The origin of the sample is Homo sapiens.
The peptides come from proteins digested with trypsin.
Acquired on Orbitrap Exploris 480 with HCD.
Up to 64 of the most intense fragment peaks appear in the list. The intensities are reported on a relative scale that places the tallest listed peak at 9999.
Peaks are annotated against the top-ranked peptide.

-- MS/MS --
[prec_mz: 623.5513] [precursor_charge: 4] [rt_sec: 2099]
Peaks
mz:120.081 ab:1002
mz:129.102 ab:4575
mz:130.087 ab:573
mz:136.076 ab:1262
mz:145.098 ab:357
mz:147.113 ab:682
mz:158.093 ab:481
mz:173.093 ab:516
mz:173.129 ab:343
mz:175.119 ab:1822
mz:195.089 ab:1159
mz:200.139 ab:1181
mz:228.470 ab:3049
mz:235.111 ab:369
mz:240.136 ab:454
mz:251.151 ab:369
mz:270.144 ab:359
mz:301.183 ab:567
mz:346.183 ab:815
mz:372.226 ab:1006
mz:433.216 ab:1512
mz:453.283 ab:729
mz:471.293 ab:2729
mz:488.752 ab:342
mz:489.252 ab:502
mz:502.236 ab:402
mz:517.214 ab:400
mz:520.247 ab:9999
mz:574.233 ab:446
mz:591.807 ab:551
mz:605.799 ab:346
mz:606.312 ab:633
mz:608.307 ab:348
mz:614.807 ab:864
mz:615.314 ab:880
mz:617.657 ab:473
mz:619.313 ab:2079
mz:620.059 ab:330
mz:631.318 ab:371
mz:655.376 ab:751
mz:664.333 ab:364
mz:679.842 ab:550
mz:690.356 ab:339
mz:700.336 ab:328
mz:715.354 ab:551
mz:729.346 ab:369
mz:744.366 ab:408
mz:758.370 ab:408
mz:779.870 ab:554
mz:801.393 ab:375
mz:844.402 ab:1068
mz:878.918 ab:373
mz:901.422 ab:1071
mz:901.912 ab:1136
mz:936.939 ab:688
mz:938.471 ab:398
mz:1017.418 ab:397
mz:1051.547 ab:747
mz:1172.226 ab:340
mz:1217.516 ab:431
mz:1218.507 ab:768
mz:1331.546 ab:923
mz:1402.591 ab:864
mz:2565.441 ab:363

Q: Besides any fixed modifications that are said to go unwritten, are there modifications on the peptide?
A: The answer is no.

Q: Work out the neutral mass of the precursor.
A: 2490.176 Da, the result of (m/z minus 1.00728) times 4.

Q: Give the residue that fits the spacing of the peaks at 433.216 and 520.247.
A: A residue mass of 87.032, that of serine (S), matches the observed gap of 87.031.

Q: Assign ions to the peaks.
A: [(175.12, "y1 +R"), (346.18, "y3 +GN"), (433.22, "y4 +S"), (520.25, "y5 +S"), (619.31, "y6 +V"), (690.36, "y7 +A"), (173.09, "b2 +AT"), (372.23, "b4 +AK"), (471.29, "b5 +V"), (655.38, "b7 +PS"), (679.84, "b13++"), (744.37, "b14++ +E"), (779.87, "b15++ +A"), (844.40, "b16++ +E"), (901.42, "b17++ +N"), (936.94, "b18++ +A"), (158.09, "y1-NH3"), (502.24, "y5-H2O"), (453.28, "b5-H2O"), (145.10, "a2"), (200.14, "internal AK")]

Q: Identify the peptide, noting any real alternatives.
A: ATAKVPSPPDEHQEAENAVSSGNR
Estimated confidence: 99%
Next best: -

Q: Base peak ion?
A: The annotation at m/z 520.247 is y5, which stands for the last 5 residues (SSGNR), charge 1+.